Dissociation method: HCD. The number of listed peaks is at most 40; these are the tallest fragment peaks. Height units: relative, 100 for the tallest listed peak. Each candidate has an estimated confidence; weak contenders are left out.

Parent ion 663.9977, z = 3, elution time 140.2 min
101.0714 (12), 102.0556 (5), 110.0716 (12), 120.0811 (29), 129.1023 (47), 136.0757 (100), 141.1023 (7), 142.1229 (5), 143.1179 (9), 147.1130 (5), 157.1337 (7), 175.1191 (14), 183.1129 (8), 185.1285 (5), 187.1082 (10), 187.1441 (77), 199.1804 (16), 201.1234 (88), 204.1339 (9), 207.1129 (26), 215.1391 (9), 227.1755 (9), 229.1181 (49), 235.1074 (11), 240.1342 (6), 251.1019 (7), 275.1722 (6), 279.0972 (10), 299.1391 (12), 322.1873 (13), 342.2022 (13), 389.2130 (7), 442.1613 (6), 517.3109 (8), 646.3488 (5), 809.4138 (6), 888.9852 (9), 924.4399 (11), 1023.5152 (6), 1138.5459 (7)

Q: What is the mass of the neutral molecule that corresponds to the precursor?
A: 1988.971 Da [(m/z − 1.00728) × 3].

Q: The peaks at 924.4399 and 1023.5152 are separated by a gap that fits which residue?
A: It works out to 99.0753, which fits valine (V) (residue mass 99.0684).

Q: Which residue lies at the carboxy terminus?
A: Glycine [G].

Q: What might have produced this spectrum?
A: DLLIAYYDVDYEKNAKG (0.99)

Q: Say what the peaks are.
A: 204.1339: y2, 275.1722: y3, 389.2130: y4, 517.3109: y5, 646.3488: y6, 809.4138: y7, 924.4399: y8, 1023.5152: y9, 1138.5459: y10, 229.1181: b2, 342.2022: b3, 187.1082: y2-NH3, 201.1234: a2, 157.1337: int IA-CO, 185.1285: int IA, 199.1804: int LL-CO, 207.1129: int AY-CO, 227.1755: int LL, 235.1074: int AY, 251.1019: int YD-CO, 279.0972: int YD, 442.1613: int YYD, 102.0556: immonium E, 136.0757: immonium Y